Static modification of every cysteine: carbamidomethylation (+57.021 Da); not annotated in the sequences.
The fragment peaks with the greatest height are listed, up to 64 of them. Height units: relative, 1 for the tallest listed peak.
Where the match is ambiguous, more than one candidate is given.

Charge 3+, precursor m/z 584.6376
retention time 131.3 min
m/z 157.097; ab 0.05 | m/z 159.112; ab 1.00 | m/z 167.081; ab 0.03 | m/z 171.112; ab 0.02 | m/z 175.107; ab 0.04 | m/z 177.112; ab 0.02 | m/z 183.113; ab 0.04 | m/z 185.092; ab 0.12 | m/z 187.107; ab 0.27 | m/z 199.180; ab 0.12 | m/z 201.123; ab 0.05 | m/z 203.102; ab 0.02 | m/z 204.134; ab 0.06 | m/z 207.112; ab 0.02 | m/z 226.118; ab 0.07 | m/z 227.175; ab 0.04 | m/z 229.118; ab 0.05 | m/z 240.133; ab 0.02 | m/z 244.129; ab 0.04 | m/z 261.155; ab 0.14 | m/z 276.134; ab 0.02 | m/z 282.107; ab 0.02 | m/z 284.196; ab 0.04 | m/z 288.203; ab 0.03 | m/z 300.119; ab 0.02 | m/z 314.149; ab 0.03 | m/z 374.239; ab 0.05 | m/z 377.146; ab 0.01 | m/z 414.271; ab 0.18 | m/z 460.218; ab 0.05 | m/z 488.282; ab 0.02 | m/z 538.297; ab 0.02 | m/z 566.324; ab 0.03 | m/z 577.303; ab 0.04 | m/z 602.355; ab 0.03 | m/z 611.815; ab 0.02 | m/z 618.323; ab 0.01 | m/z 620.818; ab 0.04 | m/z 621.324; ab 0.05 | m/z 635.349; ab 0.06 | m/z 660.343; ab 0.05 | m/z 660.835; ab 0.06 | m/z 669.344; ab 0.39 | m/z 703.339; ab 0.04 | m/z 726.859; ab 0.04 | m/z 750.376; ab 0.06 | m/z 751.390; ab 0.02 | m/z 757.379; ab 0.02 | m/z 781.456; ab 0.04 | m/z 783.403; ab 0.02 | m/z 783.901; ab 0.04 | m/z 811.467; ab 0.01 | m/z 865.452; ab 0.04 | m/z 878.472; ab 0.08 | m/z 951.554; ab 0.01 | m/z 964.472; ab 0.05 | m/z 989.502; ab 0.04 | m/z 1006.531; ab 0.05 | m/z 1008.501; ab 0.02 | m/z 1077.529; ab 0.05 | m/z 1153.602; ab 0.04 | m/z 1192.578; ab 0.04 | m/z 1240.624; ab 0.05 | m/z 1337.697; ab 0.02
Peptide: SVLDPSFQKDFNLNK
Estimated confidence: 0.99
Calculated monoisotopic mass: 1750.8890 Da | Bond coverage: 12 of 14 | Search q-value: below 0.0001 | From protein: Probable sugar-binding periplasmic protein (PA3190, Q9HZ48) | Residues: 323-337 | Taxon: Pseudomonas aeruginosa | Measured neutral mass: 1750.891 Da
Labelled peaks:
- y2, 261.16
- y3, 374.24
- y4, 488.28
- y5, 635.35
- y6, 750.38
- y7, 878.47
- y8, 1006.53
- y9, 1153.60
- y9(2+), 577.30
- y10, 1240.62
- y10(2+), 620.82
- y11(2+), 669.34
- y12(2+), 726.86
- y13(2+), 783.40
- b2, 187.11
- y2-17, 244.13
- y5-17, 618.32
- y8-17, 989.50
- y10-18(2+), 611.82
- y11-18(2+), 660.34
- y11-17(2+), 660.84
- a2, 159.11
- PS-28 internal, 157.10
- PS-18 internal, 167.08
- PS internal, 185.09
- LD-28 internal, 201.12
- LD internal, 229.12
- FQ internal, 276.13
- DPS-18 internal, 282.11
- DPS internal, 300.12
- DFN internal, 377.15
- PSFQ internal, 460.22
- PSFQKD internal, 703.34
- y10(2+)+i, 621.32

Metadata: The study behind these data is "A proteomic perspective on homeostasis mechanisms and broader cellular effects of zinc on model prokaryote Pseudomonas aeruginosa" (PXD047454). Sampled organism(s): Pseudomonas aeruginosa PAO1. Proteomic study of how zinc availability affects Pseudomonas aeruginosa, comparing cultures grown in M9 minimal medium with or without 14.2 µM added Zn2+. Strain MPAO1 and a cntM knockout unable to make the zinc-complexing metabolite pseudopaline were used, with biological triplicates analysed by both DDA and DIA. Conditions of this sample: material: cells; medium: M9 minimal medium; time: 16 h (mid-log phase). The proteins were cleaved with trypsin. The peptides were measured on Q Exactive.